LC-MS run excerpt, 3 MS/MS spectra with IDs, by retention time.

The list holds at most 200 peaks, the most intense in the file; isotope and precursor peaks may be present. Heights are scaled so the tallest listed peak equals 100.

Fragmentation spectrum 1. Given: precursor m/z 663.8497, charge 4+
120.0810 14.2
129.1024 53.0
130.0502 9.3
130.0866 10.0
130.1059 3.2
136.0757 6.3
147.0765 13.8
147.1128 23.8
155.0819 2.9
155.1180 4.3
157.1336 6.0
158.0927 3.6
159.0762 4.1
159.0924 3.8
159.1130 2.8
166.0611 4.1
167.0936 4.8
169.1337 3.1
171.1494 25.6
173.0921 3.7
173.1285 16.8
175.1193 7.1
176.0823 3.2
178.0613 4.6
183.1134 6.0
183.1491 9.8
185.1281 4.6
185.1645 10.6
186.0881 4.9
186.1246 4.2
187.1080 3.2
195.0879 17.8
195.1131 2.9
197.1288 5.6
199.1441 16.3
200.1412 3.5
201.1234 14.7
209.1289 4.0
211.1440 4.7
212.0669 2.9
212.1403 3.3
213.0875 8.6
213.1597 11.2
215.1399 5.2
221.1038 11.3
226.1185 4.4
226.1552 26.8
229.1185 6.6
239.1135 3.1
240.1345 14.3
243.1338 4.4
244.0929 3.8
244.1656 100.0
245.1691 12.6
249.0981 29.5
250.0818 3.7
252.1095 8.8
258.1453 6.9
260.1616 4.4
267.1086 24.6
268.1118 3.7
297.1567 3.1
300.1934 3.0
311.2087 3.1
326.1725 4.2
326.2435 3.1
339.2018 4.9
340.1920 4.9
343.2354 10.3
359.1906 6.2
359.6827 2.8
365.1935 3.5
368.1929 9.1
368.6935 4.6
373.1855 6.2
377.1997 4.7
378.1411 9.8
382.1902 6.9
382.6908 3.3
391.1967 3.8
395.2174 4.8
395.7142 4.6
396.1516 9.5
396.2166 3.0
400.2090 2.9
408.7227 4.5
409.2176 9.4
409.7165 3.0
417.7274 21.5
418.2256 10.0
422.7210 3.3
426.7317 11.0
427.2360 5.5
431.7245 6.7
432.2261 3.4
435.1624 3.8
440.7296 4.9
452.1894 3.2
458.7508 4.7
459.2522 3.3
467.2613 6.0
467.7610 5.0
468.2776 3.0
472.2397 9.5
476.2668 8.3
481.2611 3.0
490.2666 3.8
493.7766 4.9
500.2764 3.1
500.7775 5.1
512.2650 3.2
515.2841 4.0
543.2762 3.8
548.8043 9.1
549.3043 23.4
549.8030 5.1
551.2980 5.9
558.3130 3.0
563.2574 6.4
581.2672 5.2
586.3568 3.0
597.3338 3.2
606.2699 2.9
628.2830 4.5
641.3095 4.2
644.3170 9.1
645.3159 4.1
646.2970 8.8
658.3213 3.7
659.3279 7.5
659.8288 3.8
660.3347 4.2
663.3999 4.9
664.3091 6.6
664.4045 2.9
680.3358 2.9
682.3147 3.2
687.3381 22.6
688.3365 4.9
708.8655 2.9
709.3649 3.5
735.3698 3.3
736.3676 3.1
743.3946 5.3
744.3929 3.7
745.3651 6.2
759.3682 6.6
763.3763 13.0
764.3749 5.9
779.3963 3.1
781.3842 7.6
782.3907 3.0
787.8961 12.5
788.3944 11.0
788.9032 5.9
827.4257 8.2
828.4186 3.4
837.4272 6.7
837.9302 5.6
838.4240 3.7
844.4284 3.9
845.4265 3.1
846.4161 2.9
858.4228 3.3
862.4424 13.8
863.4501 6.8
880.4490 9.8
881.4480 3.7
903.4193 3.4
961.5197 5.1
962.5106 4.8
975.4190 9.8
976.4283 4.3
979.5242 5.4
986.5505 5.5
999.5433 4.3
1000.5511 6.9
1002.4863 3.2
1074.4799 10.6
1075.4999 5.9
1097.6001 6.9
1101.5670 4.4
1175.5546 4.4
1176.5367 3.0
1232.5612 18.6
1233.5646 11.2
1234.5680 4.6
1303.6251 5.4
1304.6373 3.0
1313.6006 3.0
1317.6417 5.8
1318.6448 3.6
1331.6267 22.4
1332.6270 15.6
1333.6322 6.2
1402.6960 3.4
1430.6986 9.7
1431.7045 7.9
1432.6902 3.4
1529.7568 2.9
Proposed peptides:
1. EHEGKTVVVVGTVTDDNRMLEVPK	0.99
Formula: C113H190N32O39S
Calculated monoisotopic mass: 2651.3589 Da
Bonds covered: 15 of 23
Peak annotations: y2 at 244.1656 | y1-H2O at 129.1024 | b2-H2O at 249.0981 | y2-H2O at 226.1552 | b2 at 267.1086 | y1 at 147.1128 | VGT-H2O internal at 240.1345 | b8-H2O at 862.4424 | b7-H2O at 763.3763 | y2 13C at 245.1691 | y14²⁺ at 787.8961 | y14²⁺ 13C at 788.3944 | y3 at 343.2354 | y1-NH3 at 130.0866 | b3-H2O at 378.1411 | b8 at 880.4490 | b3 at 396.1516 | b7 at 781.3842 | y11²⁺ at 659.3279 | b7-H2O²⁺ at 382.1902 | VGT internal at 258.1453 | b8-H2O 13C at 863.4501 | y15²⁺ at 837.4272 | b8-H2O²⁺ at 431.7245 | b5-H2O at 563.2574 | GTVT internal at 359.1906 | b7-H2O 13C at 764.3749 | y14²⁺ 13C2 at 788.9032 | y11 at 1317.6417 | y15²⁺ 13C at 837.9302 | y8 at 986.5505 | b9 at 979.5242 | b5 at 581.2672 | y8²⁺ at 493.7766 | b8²⁺ at 440.7296 | y9 at 1101.5670 | y11²⁺ 13C2 at 660.3347 | EVP internal at 326.1725 | y11²⁺ 13C at 659.8288 | b9²⁺ at 490.2666 | b7²⁺ at 391.1967 | b4-H2O at 435.1624 | b2 13C at 268.1118 | b8 13C at 881.4480 | y11 13C at 1318.6448 | y12²⁺ 13C at 709.3649 | y15-H2O²⁺ at 828.4186 | b8-H2O²⁺ 13C at 432.2261 | b7-H2O²⁺ 13C at 382.6908 | y1-H2O 13C at 130.1059 | b6 at 682.3147 | a2 at 239.1135 | b7 13C at 782.3907 | b9-H2O²⁺ at 481.2611 | TVV internal at 300.1934 | y12²⁺ at 708.8655

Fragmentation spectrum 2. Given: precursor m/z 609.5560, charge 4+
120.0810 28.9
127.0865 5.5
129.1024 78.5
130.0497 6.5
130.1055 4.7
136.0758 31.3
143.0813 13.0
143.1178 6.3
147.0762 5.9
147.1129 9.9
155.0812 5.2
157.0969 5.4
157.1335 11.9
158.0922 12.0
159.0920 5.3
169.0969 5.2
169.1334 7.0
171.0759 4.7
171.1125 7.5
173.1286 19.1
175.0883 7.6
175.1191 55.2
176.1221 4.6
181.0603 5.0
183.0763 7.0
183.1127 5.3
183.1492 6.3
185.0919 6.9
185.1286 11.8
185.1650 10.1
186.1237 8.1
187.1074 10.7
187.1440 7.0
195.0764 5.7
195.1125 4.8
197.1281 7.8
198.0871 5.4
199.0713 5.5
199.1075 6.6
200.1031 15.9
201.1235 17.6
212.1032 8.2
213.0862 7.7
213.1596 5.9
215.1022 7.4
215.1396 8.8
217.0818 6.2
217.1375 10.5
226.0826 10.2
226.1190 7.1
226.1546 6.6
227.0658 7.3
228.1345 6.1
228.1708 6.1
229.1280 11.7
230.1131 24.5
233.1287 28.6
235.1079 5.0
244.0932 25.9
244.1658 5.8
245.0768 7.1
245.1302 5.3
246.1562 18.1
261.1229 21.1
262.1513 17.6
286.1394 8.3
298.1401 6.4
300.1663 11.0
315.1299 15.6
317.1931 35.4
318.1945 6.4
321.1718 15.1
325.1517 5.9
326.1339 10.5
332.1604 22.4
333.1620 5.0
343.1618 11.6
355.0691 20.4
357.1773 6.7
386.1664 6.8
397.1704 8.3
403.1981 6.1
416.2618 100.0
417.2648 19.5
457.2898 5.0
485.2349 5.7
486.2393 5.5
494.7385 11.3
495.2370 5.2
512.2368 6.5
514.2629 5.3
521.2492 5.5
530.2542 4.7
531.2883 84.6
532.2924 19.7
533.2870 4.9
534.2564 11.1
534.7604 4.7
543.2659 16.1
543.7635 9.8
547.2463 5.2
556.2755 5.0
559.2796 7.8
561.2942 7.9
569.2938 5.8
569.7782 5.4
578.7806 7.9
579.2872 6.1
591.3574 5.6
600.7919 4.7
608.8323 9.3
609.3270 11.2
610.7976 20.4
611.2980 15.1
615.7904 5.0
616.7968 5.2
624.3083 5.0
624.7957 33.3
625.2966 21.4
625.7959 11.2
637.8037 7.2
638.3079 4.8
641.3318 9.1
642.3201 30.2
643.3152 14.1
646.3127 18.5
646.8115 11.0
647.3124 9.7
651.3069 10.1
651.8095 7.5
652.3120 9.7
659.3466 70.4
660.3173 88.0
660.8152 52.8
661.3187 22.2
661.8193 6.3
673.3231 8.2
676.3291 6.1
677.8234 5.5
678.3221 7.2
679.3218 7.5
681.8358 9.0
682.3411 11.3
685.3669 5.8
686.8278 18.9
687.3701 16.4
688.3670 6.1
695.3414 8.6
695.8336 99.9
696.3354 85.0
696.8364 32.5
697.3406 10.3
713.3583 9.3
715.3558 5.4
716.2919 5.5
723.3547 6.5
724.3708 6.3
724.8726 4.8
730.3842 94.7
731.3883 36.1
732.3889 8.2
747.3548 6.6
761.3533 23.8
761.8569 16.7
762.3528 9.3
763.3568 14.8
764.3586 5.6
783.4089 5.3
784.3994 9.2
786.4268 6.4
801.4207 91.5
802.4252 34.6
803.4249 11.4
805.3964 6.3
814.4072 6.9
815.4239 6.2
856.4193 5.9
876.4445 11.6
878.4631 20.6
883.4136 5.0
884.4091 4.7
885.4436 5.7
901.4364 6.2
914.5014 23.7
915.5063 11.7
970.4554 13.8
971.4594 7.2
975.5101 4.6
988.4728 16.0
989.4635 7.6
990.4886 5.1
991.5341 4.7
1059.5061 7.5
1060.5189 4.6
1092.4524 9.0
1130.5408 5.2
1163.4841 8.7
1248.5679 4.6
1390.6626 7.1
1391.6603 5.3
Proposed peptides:
1. VKADRDESSPYAAMLAAQDVAAR	0.98
Formula: C102H167N31O36S
Calculated monoisotopic mass: 2434.1911 Da
Bonds covered: 18 of 22
Peak annotations: y4 at 416.2618 | b13²⁺ at 695.8336 | y7 at 730.3842 | y8 at 801.4207 | b12²⁺ at 660.3173 | b13²⁺ 13C at 696.3354 | y5 at 531.2883 | y6 at 659.3466 | y1 at 175.1191 | b12²⁺ 13C at 660.8152 | y7 13C at 731.3883 | y3 at 317.1931 | y8 13C at 802.4252 | b11²⁺ at 624.7957 | b13²⁺ 13C2 at 696.8364 | imm. Y at 136.0758 | y6-NH3 at 642.3201 | PY-CO internal at 233.1287 | QD internal at 244.0932 | b14²⁺ at 761.3533 | y9 at 914.5014 | PYA internal at 332.1604 | b12²⁺ 13C2 at 661.3187 | b11²⁺ 13C at 625.2966 | PY internal at 261.1229 | y5 13C at 532.2924 | y4 13C at 417.2648 | b13-H2O²⁺ at 686.8278 | y2 at 246.1562 | b14²⁺ 13C at 761.8569 | b10²⁺ at 543.2659 | b9 at 988.4728 | AQ internal at 200.1031 | AQD internal at 315.1299 | y6-H2O²⁺ at 321.1718 | b9-H2O at 970.4554 | AA internal at 143.0813 | y1-NH3 at 158.0922 | LA-CO internal at 157.1335 | LA internal at 185.1286 | b6³⁺ at 229.1280 | y9 13C at 915.5063 | QDV internal at 343.1618 | y8 13C2 at 803.4249 | b9²⁺ at 494.7385 | b11²⁺ 13C2 at 625.7959 | b10-H2O²⁺ at 534.2564 | y3-NH3 at 300.1663 | DV-CO internal at 187.1074 | ML-CO internal at 217.1375 | b13²⁺ 13C3 at 697.3406 | b12-H2O²⁺ at 651.3069 | b10²⁺ 13C at 543.7635 | b12-H2O²⁺ 13C2 at 652.3120 | b14²⁺ 13C2 at 762.3528 | y7-NH3 at 713.3583 | y8-NH3 at 784.3994 | y6-H2O at 641.3318 | DVA internal at 286.1394 | y7 13C2 at 732.3889 | b12-H2O²⁺ 13C at 651.8095 | VA internal at 171.1125 | DV internal at 215.1022 | DE-H2O internal at 227.0658 | b9-H2O 13C at 971.4594 | DE internal at 245.0768 | b13 at 1390.6626 | SP internal at 185.0919 | b7 at 814.4072 | AAQD internal at 386.1664 | DVAA internal at 357.1773 | b4-NH3²⁺ at 199.1075 | y3 13C at 318.1945 | b12²⁺ 13C3 at 661.8193 | y14²⁺ at 724.3708 | VA-CO internal at 143.1178 | ES internal at 217.0818 | b8 at 901.4364 | PYAA internal at 403.1981 | b2 at 228.1708 | b6 at 685.3669 | ES-H2O internal at 199.0713 | SP-CO internal at 157.0969 | ML internal at 245.1302 | b13 13C at 1391.6603 | y5-NH3 at 514.2629 | y8-H2O at 783.4089 | b9²⁺ 13C at 495.2370 | b11-H2O²⁺ at 615.7904 | PYA internal 13C at 333.1620 | YA internal at 235.1079 | y14²⁺ 13C at 724.8726 | b10-H2O²⁺ 13C at 534.7604 | y1 13C at 176.1221

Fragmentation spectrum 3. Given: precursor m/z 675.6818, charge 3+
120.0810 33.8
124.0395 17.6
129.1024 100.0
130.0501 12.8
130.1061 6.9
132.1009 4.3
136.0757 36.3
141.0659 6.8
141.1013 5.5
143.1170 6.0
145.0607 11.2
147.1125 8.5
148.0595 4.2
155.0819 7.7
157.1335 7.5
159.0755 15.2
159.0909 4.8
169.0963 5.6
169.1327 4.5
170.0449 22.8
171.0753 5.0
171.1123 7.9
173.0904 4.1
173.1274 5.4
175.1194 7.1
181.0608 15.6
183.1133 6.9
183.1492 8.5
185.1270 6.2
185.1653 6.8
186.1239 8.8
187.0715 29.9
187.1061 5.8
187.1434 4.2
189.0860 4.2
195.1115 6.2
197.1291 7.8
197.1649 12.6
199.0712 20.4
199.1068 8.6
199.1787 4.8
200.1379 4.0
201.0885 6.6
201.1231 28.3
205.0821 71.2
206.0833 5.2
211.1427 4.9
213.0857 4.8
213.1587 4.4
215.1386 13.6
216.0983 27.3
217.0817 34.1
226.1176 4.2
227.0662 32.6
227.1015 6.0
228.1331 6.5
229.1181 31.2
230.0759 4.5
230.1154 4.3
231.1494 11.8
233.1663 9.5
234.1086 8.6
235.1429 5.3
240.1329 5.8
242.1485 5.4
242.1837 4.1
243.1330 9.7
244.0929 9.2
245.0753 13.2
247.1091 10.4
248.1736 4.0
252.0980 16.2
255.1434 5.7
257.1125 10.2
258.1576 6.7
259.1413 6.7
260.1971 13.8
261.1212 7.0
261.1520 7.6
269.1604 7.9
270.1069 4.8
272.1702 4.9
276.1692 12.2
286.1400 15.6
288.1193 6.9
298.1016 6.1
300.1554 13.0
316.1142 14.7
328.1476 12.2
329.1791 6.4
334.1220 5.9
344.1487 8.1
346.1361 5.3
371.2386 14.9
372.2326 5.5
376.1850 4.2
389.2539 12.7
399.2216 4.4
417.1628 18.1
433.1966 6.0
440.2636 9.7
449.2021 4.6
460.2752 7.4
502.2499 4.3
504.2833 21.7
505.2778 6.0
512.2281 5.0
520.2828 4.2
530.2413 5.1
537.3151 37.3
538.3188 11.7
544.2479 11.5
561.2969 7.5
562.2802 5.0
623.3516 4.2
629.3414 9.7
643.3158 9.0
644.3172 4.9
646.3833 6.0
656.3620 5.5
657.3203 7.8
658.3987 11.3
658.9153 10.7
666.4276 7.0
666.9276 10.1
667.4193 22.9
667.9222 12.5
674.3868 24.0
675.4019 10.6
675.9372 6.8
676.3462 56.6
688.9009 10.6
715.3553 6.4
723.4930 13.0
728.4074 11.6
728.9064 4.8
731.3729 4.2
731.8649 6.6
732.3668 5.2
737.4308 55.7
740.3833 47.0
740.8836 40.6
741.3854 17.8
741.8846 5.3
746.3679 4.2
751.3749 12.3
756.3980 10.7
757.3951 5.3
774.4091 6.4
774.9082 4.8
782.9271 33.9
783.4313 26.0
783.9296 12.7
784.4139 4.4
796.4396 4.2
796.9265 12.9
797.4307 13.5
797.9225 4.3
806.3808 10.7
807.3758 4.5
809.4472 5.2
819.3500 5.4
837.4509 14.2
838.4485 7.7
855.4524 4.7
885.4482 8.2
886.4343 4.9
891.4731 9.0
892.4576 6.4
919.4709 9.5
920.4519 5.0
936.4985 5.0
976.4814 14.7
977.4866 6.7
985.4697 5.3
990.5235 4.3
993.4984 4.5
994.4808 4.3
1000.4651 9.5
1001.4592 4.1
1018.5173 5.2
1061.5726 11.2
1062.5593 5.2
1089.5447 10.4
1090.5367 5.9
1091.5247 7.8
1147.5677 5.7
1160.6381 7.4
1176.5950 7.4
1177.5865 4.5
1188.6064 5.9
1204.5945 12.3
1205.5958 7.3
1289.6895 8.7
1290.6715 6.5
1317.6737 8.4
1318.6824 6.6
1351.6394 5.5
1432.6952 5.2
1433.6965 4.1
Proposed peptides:
1. KFLDGLYVSERGNIVEDA	0.90
Formula: C90H141N23O30
Calculated monoisotopic mass: 2024.0215 Da
Bonds covered: 10 of 17
Peak annotations: y2 at 205.0821 | b13²⁺ at 740.3833 | b13²⁺ 13C at 740.8836 | imm. Y at 136.0757 | imm. F at 120.0810 | y2-H2O at 187.0715 | b4 at 504.2833 | b13²⁺ 13C2 at 741.3854 | LDG internal at 286.1400 | b3-H2O at 371.2386 | y3-H2O at 316.1142 | b7 at 837.4509 | b14²⁺ 13C at 797.4307 | b14²⁺ at 796.9265 | b3 at 389.2539 | b2 at 276.1692 | b3-H2O²⁺ at 186.1239 | b7 13C at 838.4485 | b5 at 561.2969 | b2-H2O at 258.1576 | b2-NH3 at 259.1413 | b13-NH3²⁺ at 731.8649 | b11-H2O at 1290.6715 | b6-NH3²⁺ at 329.1791 | y4 at 433.1966 | y3 at 334.1220 | b3-NH3 at 372.2326 | y12 at 1351.6394 | y9-NH3 at 985.4697 | b13²⁺ 13C3 at 741.8846 | b13-NH3²⁺ 13C at 732.3668 | y2 13C at 206.0833 | DGLY internal at 449.2021 | LDGL internal at 399.2216 | b13-H2O²⁺ at 731.3729 | FLD internal at 376.1850 | a2 at 248.1736

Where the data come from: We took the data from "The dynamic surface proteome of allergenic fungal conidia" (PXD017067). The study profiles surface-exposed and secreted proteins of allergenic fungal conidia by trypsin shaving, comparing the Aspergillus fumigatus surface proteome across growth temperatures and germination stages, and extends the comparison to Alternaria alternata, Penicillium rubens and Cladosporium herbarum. Live conidia washed in ammonium bicarbonate, shaved with trypsin for 5 min, filtered and dried; secreted proteins purified by C4 SPE and digested. Nano-RSLC C18 reversed-phase, Q Exactive Plus/HF, positive mode, Top10 DDA with HCD. Enzymatic digestion was performed using trypsin.